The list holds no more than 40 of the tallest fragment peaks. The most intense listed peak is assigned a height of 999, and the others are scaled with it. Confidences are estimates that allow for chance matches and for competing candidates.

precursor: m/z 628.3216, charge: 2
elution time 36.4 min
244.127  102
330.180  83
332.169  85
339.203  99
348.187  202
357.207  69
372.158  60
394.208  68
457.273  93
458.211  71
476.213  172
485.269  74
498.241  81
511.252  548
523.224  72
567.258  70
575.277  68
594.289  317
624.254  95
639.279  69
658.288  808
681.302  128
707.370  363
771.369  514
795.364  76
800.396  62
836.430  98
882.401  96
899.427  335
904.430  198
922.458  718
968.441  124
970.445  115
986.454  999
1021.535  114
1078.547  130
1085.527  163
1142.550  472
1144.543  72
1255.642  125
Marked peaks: 244.127: y2-NH3, 330.180: y3-H2O, 339.203: b4-H2O, 348.187: y3, 357.207: b4, 457.273: a5, 476.213: internal SQLM[Oxidation], 485.269: b5, 511.252: y4, 594.289: y5-CH4SO, 658.288: y5, 707.370: y6-CH4SO, 771.369: y6, 882.401: y7-NH3, 899.427: y7, 922.458: y8-CH4SO, 968.441: y8-H2O, 986.454: y8, 1021.535: y9-CH4SO, 1078.547: y10-CH4SO, 1085.527: y9, 1142.550: y10
Ranking:
#1 IGVSQLM[Oxidation]YSNK (high)
Modified residues: oxidation on M7
Precursor mass error: +0.7 ppm
Bonds covered: 8 of 10
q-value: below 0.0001
Stretches of unproven order: S9-K11

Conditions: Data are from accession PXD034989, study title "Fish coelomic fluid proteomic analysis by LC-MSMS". Digestion was done with trypsin. Instrument used: timsTOF Pro.